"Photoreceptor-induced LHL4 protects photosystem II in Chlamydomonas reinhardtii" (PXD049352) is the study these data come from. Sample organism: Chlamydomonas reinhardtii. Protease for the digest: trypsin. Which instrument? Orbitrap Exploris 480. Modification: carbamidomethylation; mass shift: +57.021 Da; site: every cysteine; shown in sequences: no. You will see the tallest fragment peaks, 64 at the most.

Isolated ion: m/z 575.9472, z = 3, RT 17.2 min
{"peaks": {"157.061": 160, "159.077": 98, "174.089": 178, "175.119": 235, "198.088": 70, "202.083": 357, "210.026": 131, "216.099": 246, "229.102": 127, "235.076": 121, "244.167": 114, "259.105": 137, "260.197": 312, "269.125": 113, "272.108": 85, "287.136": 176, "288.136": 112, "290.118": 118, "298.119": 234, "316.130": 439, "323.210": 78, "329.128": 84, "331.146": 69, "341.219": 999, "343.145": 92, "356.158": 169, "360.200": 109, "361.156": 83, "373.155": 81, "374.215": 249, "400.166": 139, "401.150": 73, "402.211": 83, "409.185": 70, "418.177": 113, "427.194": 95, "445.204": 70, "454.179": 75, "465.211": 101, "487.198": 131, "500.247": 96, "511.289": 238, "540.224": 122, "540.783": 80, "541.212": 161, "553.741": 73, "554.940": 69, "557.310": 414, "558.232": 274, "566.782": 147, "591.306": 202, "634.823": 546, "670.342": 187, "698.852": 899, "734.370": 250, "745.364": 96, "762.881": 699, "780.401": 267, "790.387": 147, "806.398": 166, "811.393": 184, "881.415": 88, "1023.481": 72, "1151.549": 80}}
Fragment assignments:
698.852  y15²⁺
762.881  y17²⁺
634.823  y13²⁺
202.083  b2
780.401  y8
734.370  y16²⁺
374.215  y4
216.099  int. SGA
175.119  y1
591.306  y12²⁺
670.342  y14²⁺
174.089  a2
287.136  int. AGAS
806.398  y18²⁺
259.105  b3
465.211  b11-NH3²⁺
402.211  int. TSGR
540.783  y11²⁺
198.088  int. SGA-H2O
Candidate sequences:
  NSGAGASTSGRPPPDAAGR - 99%
Modified residues: none
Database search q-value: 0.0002
Taxon: Chlamydomonas reinhardtii
Precursor neutral mass: 1724.820 Da
Residues the ladder does not order: S9-R11, P12-D15, A16-G18